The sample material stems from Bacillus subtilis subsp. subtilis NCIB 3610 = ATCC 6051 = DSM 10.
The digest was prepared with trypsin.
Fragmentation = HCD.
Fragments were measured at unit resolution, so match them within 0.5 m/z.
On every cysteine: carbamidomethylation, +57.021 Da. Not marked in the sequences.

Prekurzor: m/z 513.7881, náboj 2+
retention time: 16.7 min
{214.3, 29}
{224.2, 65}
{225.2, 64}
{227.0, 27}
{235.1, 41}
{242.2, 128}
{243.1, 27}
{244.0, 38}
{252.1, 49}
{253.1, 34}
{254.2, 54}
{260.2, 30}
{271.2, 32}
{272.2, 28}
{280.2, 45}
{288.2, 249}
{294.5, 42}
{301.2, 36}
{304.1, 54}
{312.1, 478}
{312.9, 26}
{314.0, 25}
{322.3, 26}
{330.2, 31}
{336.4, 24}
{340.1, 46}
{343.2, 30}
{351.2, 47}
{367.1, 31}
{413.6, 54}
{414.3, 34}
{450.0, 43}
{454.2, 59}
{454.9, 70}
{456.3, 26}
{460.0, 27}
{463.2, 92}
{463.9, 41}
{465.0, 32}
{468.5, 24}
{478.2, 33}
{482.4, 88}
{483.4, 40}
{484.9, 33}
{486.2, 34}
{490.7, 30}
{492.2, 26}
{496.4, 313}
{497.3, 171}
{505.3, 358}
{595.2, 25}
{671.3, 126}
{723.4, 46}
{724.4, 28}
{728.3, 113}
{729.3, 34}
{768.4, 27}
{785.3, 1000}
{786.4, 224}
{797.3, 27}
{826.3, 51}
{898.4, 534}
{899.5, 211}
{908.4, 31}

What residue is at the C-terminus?
It is threonine (T).

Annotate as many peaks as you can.
- y3, 304.1
- y6, 671.3
- y7, 728.3
- y8, 785.3
- y9, 898.4
- b2, 242.2
- b7, 723.4
- a3, 271.2
- b7 13C, 724.4
- y7 13C, 729.3
- y8 13C, 786.4
- y9 13C, 899.5

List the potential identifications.
KLGGPNRPST (confident)